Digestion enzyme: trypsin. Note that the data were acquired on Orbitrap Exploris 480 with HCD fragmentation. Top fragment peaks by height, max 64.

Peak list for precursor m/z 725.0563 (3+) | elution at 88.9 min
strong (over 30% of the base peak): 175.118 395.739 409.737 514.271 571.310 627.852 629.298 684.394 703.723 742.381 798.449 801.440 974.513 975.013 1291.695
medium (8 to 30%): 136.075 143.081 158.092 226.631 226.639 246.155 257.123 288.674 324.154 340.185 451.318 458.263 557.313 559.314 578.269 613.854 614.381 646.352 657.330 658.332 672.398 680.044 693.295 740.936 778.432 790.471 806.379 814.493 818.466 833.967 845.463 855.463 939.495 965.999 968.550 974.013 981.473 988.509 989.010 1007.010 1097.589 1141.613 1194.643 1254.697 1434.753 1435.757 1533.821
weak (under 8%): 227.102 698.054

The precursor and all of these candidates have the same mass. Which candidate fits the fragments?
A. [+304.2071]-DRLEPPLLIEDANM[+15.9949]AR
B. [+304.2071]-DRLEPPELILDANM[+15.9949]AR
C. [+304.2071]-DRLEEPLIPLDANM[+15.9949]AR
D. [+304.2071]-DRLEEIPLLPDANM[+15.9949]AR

[+304.2071]-DRLEPPELILDANM[+15.9949]AR, labeled B.

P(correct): 99%
Marked peaks: {"158.092": "y1-NH3", "175.118": "y1", "246.155": "y2", "288.674": "b2++", "324.154": "internal EPP", "340.185": "internal LEP", "409.737": "b4++", "458.263": "b5++", "514.271": "y5-CH4SO", "559.314": "b2-NH3", "571.310": "b7++", "578.269": "y5", "627.852": "b8++", "629.298": "y6-CH4SO", "672.398": "b3-NH3", "684.394": "b9++", "693.295": "y6", "703.723": "p-CH4SO+++", "740.936": "b10++", "742.381": "y7-CH4SO", "790.471": "a4", "798.449": "b11++", "801.440": "b4-NH3", "806.379": "y7", "818.466": "b4", "833.967": "b12++", "855.463": "y8-CH4SO", "968.550": "y9-CH4SO", "1097.589": "y10-CH4SO", "1141.613": "b7", "1194.643": "y11-CH4SO", "1254.697": "b8", "1291.695": "y12-CH4SO", "1533.821": "y14-CH4SO"}